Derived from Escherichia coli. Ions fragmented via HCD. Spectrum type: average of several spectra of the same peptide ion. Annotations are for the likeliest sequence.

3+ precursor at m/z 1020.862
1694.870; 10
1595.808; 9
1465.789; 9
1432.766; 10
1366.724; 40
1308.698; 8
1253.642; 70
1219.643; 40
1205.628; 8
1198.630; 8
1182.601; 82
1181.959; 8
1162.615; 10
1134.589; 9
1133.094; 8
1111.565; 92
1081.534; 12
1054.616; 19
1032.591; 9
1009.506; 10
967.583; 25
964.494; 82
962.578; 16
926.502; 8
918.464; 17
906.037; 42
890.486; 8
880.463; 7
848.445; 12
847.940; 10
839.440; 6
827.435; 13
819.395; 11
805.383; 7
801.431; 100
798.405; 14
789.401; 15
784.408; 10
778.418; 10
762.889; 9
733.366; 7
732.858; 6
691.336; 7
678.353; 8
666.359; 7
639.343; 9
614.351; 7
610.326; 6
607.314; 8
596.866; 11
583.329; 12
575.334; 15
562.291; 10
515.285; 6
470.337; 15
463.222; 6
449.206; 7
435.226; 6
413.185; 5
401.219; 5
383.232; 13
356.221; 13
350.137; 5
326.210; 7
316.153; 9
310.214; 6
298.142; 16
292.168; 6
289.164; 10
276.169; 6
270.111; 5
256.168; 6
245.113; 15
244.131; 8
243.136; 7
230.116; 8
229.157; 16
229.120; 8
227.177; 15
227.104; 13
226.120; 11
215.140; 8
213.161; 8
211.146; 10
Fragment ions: y6 = 801.43 | y8 = 1111.57 | y9 = 1182.60 | y7 = 964.49 | y10 = 1253.64 | y11 = 1366.72 | b8 = 918.46 | b3-18 = 298.14 | y4 = 575.33 | b14-18(2+) = 789.40 | b14(2+) = 798.41 | int. PE = 227.10 | b15(2+) iso1 = 848.45 | b9 = 1081.53 | b7 = 819.40 | b5 = 562.29 | y6-17 = 784.41 | b15 = 1694.87 | b15(2+) = 847.94 | b13(2+) = 762.89 | b3 = 316.15 | b14 = 1595.81 | y12 = 1465.79 | int. LT = 215.14 | b11 = 1308.70 | int. VE = 229.12 | int. VI = 213.16 | int. SDFV = 449.21 | b6 = 691.34 | b4 = 463.22 | y2 = 276.17 | int. YK = 292.17 | a4 = 435.23 | int. IAA = 256.17 | int. SDF = 350.14 | int. PEW = 413.19 | y6(2+) = 401.22
Top hit: LSDFVEQVYKVDTAVIAAFYPEWLTR
Estimated confidence: 99%
Mods: none
Calculated monoisotopic mass: 3059.5644 Da
Backbone bonds with an ion: 18 of 25
Protein: Hydrogenase-2 large chain (hybC, P0ACE0)
Residues: 250-275
Stretches of unproven order: L1-D3, K10-V11, D12-T13, P21-E22, W23-L24, T25-R26